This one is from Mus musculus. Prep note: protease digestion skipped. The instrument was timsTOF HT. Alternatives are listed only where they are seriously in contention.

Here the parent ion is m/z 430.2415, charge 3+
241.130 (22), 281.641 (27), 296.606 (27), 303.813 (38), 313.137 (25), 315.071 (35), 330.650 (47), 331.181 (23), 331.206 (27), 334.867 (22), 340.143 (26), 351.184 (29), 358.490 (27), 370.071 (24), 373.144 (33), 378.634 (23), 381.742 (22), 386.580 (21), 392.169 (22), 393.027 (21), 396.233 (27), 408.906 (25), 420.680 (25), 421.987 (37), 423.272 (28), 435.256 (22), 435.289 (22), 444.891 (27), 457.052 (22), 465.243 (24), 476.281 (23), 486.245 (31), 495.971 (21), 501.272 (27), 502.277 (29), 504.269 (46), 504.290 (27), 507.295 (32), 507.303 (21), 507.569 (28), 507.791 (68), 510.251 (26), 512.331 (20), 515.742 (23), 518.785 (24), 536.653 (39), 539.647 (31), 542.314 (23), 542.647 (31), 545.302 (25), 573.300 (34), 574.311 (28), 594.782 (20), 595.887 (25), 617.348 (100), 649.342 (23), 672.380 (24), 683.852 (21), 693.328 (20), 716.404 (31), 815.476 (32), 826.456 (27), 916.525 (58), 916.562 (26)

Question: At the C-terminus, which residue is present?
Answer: K, lysine.

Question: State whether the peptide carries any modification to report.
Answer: Reportable modification: yes; oxidation on M1.

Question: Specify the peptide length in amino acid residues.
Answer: A total of 11 residues.

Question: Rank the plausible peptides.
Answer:
  M(ox)KPTVVLHGYK, probability 95%

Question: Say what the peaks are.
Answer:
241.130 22 ?
281.641 27 ?
296.606 27 ?
303.813 38 ?
313.137 25 ?
315.071 35 ?
330.650 47 ?
331.181 23 ?
331.206 27 ?
334.867 22 ?
340.143 26 ?
351.184 29 ?
358.490 27 ?
370.071 24 ?
373.144 33 ?
378.634 23 ?
381.742 22 ?
386.580 21 ?
392.169 22 ?
393.027 21 ?
396.233 27 ?
408.906 25 parent-CH4SO^3+
420.680 25 ?
421.987 37 ?
423.272 28 ?
435.256 22 ?
435.289 22 ?
444.891 27 ?
457.052 22 ?
465.243 24 ?
476.281 23 ?
486.245 31 y4-H2O
495.971 21 ?
501.272 27 ?
502.277 29 ?
504.269 46 ?
504.290 27 ?
507.295 32 y9^2+
507.303 21 ?
507.569 28 ?
507.791 68 ?
510.251 26 ?
512.331 20 ?
515.742 23 ?
518.785 24 ?
536.653 39 ?
539.647 31 ?
542.314 23 ?
542.647 31 ?
545.302 25 ?
573.300 34 b5
574.311 28 ?
594.782 20 ?
595.887 25 ?
617.348 100 y5
649.342 23 ?
672.380 24 b6
683.852 21 ?
693.328 20 ?
716.404 31 y6
815.476 32 y7
826.456 27 ?
916.525 58 y8
916.562 26 ?

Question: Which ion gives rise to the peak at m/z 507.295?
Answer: m/z 507.295 = y9^2+; the last 9 residues (PTVVLHGYK), charge 2+.